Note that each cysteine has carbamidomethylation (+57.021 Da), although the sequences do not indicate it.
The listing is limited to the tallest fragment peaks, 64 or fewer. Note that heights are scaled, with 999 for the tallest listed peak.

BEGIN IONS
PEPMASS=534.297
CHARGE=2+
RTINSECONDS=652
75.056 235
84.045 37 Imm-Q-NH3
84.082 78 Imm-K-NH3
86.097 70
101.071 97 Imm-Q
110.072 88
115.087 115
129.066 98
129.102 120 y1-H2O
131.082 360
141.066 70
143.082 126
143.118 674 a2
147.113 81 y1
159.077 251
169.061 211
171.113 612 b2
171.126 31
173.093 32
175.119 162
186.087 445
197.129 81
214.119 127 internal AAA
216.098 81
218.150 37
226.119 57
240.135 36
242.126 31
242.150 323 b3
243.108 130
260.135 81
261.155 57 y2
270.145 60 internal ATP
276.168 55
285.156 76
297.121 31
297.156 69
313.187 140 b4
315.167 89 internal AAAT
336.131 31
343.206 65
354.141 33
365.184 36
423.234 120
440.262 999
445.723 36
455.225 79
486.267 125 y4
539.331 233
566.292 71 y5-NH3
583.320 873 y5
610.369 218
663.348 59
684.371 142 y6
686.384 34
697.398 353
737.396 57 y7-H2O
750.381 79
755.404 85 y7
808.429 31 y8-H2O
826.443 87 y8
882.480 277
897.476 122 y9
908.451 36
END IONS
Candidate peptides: {"AVAAATPPQNK": "99%"}
Molecular formula: C46H78N14O15
Calculated mass: 1066.5771 Da
Matched intensity: 42%
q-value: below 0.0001
Protein's organism: Myxococcus xanthus
Probably mixed in: GQGQSAVPPAR (2+), giving 175.119 = y1, 186.087 = b2, 243.108 = b3, 343.206 = y3, 440.262 = y4, 539.331 = y5, 610.369 = y6, 697.398 = y7, 882.480 = y9

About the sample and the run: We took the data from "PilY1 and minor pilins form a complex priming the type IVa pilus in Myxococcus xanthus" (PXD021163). The biological material was derived from Myxococcus xanthus DK 1622. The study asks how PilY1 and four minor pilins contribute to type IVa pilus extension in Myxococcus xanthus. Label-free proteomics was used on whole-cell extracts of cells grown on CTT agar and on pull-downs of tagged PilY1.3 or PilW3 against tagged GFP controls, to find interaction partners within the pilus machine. Recorded for this sample: strain: DK1622 derivative. Proteins were proteolysed with trypsin. Acquisition was done on Q Exactive.